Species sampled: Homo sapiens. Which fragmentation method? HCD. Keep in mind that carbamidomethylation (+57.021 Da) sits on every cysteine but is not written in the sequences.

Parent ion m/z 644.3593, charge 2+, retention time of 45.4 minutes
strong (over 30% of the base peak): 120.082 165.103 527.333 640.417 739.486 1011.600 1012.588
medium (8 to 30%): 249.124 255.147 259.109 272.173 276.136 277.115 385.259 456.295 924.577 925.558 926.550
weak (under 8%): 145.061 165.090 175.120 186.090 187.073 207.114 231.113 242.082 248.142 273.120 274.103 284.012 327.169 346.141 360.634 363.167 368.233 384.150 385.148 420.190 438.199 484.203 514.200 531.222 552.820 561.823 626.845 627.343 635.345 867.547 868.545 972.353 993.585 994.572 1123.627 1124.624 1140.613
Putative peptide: FQSGQ[Deamidated]VLAALPR
Probability correct: 98%
Other contenders: none
Modified residues: deamidation on Q5; Formula: C58H94N16O17; Calculated mass: 1286.6983 Da; Explained intensity: 72%; From protein: Carboxypeptidase B2 (CPB2, Q96IY4)
Annotated peaks: 120.08: imm. F, 145.06: int(SG), 175.12: y1, 187.07: int(GQ[Deamidated]), 248.14: a2, 255.15: y2-NH3, 259.11: b2-NH3, 272.17: y2, 273.12: int(QSG), 274.10: int(SGQ[Deamidated]), 276.14: b2, 346.14: b3-NH3, 363.17: b3, 368.23: y3-NH3, 385.26: y3, 420.19: b4, 456.30: y4, 527.33: y5, 531.22: b5-H2O, 561.82: y11-H2O²⁺, 640.42: y6, 739.49: y7, 925.56: y9, 994.57: y10-H2O, 1012.59: y10, 1123.63: y11-NH3, 1124.62: y11-NH3 13C